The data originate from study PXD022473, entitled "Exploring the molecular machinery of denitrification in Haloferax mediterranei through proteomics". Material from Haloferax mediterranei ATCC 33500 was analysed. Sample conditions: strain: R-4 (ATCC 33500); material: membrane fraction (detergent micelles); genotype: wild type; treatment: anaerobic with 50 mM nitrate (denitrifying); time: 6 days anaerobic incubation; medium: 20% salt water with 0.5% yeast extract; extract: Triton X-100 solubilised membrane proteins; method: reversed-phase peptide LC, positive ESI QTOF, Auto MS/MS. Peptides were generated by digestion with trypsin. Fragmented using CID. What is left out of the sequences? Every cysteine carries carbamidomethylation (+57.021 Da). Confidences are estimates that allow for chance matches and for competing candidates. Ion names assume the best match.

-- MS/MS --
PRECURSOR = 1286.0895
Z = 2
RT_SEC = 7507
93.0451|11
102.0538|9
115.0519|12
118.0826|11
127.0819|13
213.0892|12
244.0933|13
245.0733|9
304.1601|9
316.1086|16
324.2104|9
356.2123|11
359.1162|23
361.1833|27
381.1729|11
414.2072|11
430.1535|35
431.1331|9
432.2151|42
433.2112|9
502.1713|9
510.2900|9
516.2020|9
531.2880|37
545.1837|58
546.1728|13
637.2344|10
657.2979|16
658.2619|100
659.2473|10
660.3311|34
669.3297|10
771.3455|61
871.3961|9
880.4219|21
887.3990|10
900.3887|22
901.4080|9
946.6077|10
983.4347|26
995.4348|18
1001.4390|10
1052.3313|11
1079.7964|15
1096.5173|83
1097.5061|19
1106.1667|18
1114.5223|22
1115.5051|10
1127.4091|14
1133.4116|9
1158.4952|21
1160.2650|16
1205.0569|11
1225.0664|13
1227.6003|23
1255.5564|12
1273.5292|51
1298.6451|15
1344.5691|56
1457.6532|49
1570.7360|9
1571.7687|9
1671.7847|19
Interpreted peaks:
102.0538	E immonium
115.0519	b1
244.0933	b2
304.1601	y2
359.1162	b3
361.1833	y3
414.2072	y4-H2O
430.1535	b4
432.2151	y4
531.2880	y5
545.1837	b5
658.2619	b6
660.3311	y6
771.3455	b7
880.4219	y8
900.3887	b8
983.4347	b9-H2O
995.4348	y9
1001.4390	b9
1096.5173	b10-H2O
1114.5223	b10
1158.4952	y10
1227.6003	b11
1273.5292	y11
1298.6451	b12
1344.5691	y12
1457.6532	y13
1570.7360	y14
1671.7847	y15
Top candidate: (+43.01)-AEDADLLETILADYDGYEVAGER, probability 90%
Formula: C110H167N27O44
Calculated monoisotopic mass: 2570.1660 Da
Bonds covered: 20 of 22
Protein: A-type ATP synthase subunit E (atpE, I3R1C8)
Protein positions: 128-150
Organism: Haloferax mediterranei